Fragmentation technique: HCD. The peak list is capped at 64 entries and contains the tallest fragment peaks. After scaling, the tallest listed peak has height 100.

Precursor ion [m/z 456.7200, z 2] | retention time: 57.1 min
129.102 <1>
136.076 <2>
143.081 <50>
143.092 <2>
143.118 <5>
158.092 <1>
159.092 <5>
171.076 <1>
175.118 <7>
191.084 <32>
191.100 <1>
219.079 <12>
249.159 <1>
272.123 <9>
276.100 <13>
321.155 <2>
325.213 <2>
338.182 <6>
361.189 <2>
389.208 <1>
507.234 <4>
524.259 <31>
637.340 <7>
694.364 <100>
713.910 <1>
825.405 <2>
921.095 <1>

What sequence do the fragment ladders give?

The precursor at m/z 456.7200 with charge 2+ has a neutral mass of 911.425 Da.

y-ion ladder, read starting at the C-terminus, from H2O plus a proton (19.018):
y1 175.118: +156.100 = R
y2 338.182: +163.064 = Y
y3 524.259: +186.077 = W
y4 637.340: +113.081 = L/I
y5 694.364: +57.024 = G
y6 825.405: +131.041 = M
Beyond the last y ion, up to the whole peptide (MH+): 87.03 = S

Stepping through the b ions from the N-terminus, beginning from a proton (1.007):
b2 219.079: +218.072 = maybe A + M(+15.99), or M + S; order not shown
b3 276.100: +57.021 = G

Peptide matched to the spectrum: SMGIWYR, computed mass 911.432 Da. Note that the steps do not separate L from I.

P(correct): 0.99
Peak assignments: y1 = 175.118, y2 = 338.182, y3 = 524.259, y4 = 637.340, y5 = 694.364, y6 = 825.405, b2 = 219.079, b3 = 276.100, y1-17 = 158.092, y2-17 = 321.155, y3-17 = 507.234, a2 = 191.084, imm. Y = 136.076, imm. W = 159.092